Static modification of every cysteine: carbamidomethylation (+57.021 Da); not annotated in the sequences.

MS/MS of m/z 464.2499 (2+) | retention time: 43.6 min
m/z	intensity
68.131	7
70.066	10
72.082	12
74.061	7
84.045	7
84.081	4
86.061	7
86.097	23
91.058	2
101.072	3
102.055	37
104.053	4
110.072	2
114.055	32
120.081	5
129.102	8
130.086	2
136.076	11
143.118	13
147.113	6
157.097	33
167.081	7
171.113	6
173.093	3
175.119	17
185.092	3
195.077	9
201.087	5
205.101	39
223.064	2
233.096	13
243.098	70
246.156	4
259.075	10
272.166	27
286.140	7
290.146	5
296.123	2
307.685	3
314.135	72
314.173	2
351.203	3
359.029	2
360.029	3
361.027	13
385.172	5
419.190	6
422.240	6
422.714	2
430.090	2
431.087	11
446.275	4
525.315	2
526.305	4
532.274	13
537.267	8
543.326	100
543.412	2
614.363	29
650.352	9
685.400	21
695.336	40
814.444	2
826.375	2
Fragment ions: 70.07 is imm. P; 72.08 is imm. V; 74.06 is imm. T; 84.05 is imm. E-H2O; 86.06 is a1; 102.06 is imm. E; 114.06 is b1; 143.12 is int(VA-CO); 171.11 is int(VA); 173.09 is int(EA-CO); 175.12 is y1; 201.09 is int(EA); 243.10 is b2; 246.16 is y2; 272.17 is y5++; 286.14 is a3; 296.12 is b3-H2O; 307.69 is y6++; 314.14 is b3; 385.17 is b4; 446.28 is y4; 525.32 is y5-H2O; 543.33 is y5; 614.36 is y6; 685.40 is y7; 814.44 is y8
Top hit: [+42.0106]-AEAAPTVAR - 99%
Modifications: acetylation on the N-terminus
Formula: C39H66N12O14
Share of listed intensity explained: 61%
Backbone bonds with an ion: 7 of 8
Protein match: Large ribosomal subunit protein eL33 (WBGene00117715, A0A2A6B7R3)
Location: 2-10
Taxon: Pristionchus pacificus

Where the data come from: Organisms in this study: Caenorhabditis briggsae and Pristionchus pacificus. The sample: material: whole animals (gravid adults); genotype: wild type; treatment: IgG control (rabbit IgG); time: adult; extract: immunoprecipitation. The enzyme used for digestion was trypsin. Which instrument and fragmentation? Q Exactive Plus and HCD.